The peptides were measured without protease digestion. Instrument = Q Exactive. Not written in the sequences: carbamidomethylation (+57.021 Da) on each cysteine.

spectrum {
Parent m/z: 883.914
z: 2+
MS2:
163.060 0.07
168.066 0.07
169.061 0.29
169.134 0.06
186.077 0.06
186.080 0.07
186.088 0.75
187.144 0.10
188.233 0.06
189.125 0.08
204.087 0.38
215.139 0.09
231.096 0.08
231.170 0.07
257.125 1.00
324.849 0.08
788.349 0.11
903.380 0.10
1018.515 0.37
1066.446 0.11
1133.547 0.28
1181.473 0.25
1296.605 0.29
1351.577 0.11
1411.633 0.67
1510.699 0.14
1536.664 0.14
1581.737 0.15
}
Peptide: GQAVDYDGSRTQEEIV (prob. 90%)
Chemical formula: C73H115N21O30
Share of listed intensity explained: 69%
Bond coverage: 7 of 15
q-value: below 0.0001
Observed mass: 1765.813 Da
Stretches of unproven order: G1-Q2, G8-E14, I15-V16
Matched peaks:
231.170: y2
1018.515: y9
1133.547: y10
1296.605: y11
1411.633: y12
1510.699: y13
1581.737: y14
186.088: b2
257.125: b3
1536.664: b14
169.061: b2-NH3